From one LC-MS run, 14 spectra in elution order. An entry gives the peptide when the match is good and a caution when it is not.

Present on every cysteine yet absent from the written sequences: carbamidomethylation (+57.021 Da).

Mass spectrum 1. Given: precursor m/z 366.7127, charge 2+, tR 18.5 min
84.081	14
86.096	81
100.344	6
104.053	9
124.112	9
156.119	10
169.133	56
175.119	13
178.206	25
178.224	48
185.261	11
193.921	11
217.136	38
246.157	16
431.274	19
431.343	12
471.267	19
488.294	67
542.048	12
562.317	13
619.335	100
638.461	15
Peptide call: unknown

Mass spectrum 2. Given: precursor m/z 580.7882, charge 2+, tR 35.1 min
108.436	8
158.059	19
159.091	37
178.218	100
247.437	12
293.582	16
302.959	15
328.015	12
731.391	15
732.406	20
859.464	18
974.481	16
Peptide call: WDDQQK[GG]VK (confidence 65%); else WDDQQKVK[GG] (confidence 15%)
Positional isomers that this scan does not fully resolve.
Matched peaks under the best match:
- Imm-W, 159.091
- y6, 859.464
- y7, 974.481

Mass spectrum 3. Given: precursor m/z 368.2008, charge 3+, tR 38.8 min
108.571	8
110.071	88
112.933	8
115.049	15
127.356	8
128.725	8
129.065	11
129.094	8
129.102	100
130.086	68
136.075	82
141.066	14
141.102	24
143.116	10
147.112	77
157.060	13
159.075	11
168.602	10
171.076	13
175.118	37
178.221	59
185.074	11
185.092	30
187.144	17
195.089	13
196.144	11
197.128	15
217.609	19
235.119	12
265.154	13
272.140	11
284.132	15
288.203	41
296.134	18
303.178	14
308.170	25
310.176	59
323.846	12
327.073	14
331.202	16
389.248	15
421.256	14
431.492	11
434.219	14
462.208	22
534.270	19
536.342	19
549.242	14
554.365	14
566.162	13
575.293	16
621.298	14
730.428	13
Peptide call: no peptide assigned

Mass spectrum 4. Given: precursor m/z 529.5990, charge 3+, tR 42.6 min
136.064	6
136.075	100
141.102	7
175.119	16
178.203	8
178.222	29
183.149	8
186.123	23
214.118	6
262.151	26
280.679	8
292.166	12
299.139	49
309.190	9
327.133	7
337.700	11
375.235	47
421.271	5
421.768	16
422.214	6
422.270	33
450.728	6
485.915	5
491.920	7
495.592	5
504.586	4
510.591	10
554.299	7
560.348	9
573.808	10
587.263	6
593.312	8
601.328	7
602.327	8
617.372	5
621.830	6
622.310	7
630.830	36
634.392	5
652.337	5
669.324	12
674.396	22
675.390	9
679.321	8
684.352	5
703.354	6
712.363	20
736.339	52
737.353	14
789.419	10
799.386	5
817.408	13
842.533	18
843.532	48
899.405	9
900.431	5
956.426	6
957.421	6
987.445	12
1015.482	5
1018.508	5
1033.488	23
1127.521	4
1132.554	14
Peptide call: unassigned

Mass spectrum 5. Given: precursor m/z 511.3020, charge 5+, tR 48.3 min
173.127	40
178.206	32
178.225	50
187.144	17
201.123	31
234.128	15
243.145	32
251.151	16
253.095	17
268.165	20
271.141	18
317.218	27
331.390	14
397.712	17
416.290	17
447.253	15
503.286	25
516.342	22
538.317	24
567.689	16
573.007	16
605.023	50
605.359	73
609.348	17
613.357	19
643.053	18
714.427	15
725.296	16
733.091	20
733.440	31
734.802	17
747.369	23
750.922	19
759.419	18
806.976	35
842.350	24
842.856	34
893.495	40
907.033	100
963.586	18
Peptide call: none found

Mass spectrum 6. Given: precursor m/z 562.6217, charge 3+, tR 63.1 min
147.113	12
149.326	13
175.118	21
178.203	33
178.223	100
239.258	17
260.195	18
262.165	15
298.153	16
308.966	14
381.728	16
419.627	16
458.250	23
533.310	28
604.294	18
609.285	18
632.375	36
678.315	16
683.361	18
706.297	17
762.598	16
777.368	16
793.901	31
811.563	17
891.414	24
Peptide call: no peptide assigned

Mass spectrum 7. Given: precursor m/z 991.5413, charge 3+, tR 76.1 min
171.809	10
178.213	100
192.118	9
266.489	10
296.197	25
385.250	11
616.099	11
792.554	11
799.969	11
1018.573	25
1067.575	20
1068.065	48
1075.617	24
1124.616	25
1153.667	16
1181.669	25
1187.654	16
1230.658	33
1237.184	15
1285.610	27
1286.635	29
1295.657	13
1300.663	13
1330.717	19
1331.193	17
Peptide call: none found

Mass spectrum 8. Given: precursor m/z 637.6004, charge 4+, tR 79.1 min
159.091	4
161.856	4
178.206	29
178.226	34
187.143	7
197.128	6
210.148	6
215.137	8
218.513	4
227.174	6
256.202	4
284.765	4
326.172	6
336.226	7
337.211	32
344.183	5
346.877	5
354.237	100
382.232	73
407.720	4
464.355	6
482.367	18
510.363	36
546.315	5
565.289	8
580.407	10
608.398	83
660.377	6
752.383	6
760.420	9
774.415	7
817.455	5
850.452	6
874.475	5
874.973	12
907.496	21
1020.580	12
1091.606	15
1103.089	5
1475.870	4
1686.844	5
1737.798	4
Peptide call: LTELTK[GG]SINDNIAIFTEVQKR (confidence 90%)
Calculated monoisotopic mass: 2546.3704 Da
Cleavages seen: 8 of 20
Source protein: Cytoskeleton-associated protein 4 (CKAP4, Q07065)
Protein's organism: Homo sapiens
Matched peaks:
- y7, 907.496
- y9, 1091.606
- y8, 1020.580
- y6, 760.420
- b2, 215.137
- a2, 187.143
- y13²⁺, 774.415
- b2-H2O, 197.128
- b3-H2O, 326.172
- y15²⁺, 874.475
- y9²⁺, 546.315
- b3, 344.183

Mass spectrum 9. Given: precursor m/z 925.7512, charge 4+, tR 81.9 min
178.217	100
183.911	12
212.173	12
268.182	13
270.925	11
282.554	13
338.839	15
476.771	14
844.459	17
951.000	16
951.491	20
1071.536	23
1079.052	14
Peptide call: KPVLPALTINPTIAEGPSPTSEGASEANLVDLQK[GG]K (confidence 35%); else K[GG]PVLPALTINPTIAEGPSPTSEGASEANLVDLQKK (confidence 15%); else KPVLPALTINPTIAEGPSPTSEGASEANLVDLQKK[GG] (confidence 10%)
Positional isomers that this scan does not fully resolve.
Matched peaks under the best match:
- y20²⁺, 1071.536
- y17²⁺, 951.000
- b5²⁺, 268.182

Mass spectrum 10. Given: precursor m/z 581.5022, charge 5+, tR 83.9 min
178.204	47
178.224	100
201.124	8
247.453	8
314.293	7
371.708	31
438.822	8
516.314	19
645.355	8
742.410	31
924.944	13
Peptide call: K[GG]QDEWIKFDDDKVSIVTPEDILR (confidence 30%); else KQDEWIK[GG]FDDDKVSIVTPEDILR (confidence 15%); else KQDEWIKFDDDK[GG]VSIVTPEDILR (confidence 15%)
Positional isomers that this scan does not fully resolve.
Matched peaks under the best match:
- y6, 742.410
- y6²⁺, 371.708
- y4, 516.314
- b14²⁺, 924.944
- y5, 645.355

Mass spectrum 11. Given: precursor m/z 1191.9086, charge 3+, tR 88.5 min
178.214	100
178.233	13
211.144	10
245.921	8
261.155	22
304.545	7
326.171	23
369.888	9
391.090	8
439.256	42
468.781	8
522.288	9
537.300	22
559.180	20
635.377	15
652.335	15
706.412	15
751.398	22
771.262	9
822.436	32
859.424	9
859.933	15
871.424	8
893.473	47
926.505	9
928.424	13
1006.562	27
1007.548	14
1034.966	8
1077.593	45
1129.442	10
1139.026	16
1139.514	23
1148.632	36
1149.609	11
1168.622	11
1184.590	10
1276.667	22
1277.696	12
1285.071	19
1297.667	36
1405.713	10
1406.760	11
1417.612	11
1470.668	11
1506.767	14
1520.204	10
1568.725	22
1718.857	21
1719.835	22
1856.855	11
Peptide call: unassigned

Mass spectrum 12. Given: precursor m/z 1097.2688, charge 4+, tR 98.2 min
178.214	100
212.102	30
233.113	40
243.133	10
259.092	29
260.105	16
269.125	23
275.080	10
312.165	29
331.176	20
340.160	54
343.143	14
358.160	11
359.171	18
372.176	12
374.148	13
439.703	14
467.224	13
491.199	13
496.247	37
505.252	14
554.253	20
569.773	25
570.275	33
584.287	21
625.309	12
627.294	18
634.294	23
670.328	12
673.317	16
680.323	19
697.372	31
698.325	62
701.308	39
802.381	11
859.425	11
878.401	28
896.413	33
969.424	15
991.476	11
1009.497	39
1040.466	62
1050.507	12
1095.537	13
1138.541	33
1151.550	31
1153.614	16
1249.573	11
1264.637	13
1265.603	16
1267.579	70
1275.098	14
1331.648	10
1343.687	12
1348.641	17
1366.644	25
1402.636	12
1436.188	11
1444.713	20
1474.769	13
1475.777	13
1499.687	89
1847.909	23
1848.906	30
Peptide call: unidentified

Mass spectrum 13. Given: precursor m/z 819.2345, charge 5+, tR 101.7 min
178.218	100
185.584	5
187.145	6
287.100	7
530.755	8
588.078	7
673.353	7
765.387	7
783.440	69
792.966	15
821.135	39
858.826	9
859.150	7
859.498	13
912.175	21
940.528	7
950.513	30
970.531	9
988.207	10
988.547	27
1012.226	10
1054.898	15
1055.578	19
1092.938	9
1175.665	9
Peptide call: not identified

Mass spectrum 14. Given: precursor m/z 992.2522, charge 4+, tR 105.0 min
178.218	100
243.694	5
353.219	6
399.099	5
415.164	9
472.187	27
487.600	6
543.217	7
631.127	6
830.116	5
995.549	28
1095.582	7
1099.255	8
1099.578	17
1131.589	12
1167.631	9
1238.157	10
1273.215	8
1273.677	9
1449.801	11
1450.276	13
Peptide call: no reliable match

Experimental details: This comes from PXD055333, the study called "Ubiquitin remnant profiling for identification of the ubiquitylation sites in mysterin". The origin of the sample is Homo sapiens. Conditions of this sample: strain: HEK293T; material: cells; genotype: mysterin ATPase mutant (K2426A/K2775A) overexpression; extract: K-ε-GG ubiquitin remnant peptide enrichment. The digesting enzyme was trypsin. MS2 spectra: HCD, acquired on Orbitrap Fusion Lumos.